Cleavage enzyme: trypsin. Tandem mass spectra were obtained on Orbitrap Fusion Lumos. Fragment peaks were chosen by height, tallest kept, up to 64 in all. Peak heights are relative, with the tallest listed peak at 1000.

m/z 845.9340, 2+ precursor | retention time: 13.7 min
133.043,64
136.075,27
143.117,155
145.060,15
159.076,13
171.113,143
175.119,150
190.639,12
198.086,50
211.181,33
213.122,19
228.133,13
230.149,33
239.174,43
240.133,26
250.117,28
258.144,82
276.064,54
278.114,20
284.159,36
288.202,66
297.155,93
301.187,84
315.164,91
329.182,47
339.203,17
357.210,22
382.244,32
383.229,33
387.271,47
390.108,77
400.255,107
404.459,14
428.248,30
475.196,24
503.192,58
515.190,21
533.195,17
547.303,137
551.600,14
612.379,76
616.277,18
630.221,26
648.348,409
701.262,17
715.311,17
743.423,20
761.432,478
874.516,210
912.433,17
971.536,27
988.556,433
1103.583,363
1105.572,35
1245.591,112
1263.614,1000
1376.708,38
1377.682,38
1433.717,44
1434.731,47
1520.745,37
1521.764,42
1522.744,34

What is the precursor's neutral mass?
Computed: 1689.853 Da. Method: (m/z − 1.00728) × 2.

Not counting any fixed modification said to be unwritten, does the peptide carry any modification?
Yes, the peptide carries carbamidomethylation on C6 and carbamidomethylation on C12.

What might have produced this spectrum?
VASGIC(+57.02)DNLLTC(+57.02)VIR
Confidence: 99%
Not ruled out: none close

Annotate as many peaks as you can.
133.043 is immonium C(cam) | 143.117 is a2 | 145.060 is SG internal | 159.076 is AS internal | 171.113 is b2 | 175.119 is y1 | 228.133 is NL internal | 230.149 is a3 | 240.133 is b3-H2O | 258.144 is b3 | 276.064 is C(+57.02)D internal | 288.202 is y2 | 297.155 is b4-H2O | 315.164 is b4 | 329.182 is ASGI internal | 387.271 is y3 | 390.108 is C(+57.02)DN internal | 400.255 is a5 | 428.248 is b5 | 503.192 is IC(+57.02)DN internal | 547.303 is y4 | 648.348 is y5 | 743.423 is y6-H2O | 761.432 is y6 | 874.516 is y7 | 971.536 is y8-NH3 | 988.556 is y8 | 1103.583 is y9 | 1263.614 is y10 | 1376.708 is y11 | 1433.717 is y12 | 1434.731 is y12 isotope | 1520.745 is y13

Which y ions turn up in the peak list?
y1, y2, y3, y4, y5, y6, y7, y8, y9, y10, y11, y12 and y13.